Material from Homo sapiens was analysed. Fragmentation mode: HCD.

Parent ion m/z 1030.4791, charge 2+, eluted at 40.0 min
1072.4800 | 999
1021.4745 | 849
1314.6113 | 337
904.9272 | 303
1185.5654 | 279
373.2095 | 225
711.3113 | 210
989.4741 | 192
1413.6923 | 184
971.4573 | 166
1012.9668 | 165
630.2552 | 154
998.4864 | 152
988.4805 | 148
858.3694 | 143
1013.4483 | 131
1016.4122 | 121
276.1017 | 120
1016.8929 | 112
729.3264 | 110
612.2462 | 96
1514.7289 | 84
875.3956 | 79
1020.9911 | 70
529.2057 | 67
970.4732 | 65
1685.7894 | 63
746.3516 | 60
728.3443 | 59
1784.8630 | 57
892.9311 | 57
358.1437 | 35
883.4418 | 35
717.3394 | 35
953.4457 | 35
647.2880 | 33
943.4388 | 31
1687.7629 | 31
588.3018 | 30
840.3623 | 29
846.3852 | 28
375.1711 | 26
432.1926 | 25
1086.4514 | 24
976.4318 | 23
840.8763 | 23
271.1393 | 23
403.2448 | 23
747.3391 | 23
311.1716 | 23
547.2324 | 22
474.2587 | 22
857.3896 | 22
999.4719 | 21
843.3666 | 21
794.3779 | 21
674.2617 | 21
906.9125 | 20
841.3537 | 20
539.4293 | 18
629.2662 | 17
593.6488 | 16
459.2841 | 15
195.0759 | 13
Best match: QM(ox)VGNTVELPEEENTPEK [0.99]
Calculated monoisotopic mass: 2058.9416 Da
Precursor error: +1.0 ppm
Protein match: Neuronal calcium sensor 1 (NCS1, P62166)
Assigned peaks: 271.14 is int VGN | 276.10 is b2 | 311.17 is b3-CH4SO | 358.14 is b3-NH3 | 373.21 is y3 | 375.17 is b3 | 432.19 is b4 | 474.26 is y4 | 529.21 is b5-NH3 | 588.30 is y5 | 629.27 is b6-H2O | 630.26 is b6-NH3 | 647.29 is b6 | 717.34 is y6 | 728.34 is b7-H2O | 729.33 is b7-NH3 | 746.35 is b7 | 846.39 is y7 | 857.39 is b8-H2O | 858.37 is b8-NH3 | 875.40 is b8 | 892.93 is y16^2 | 970.47 is b9-H2O | 971.46 is b9-NH3 | 988.48 is b9 | 998.49 is precursor-CH4SO^2 | 1021.47 is precursor-H2O^2 | 1072.48 is y9 | 1185.57 is y10 | 1314.61 is y11 | 1413.69 is y12 | 1514.73 is y13 | 1685.79 is y15 | 1687.76 is b15 | 1784.86 is y16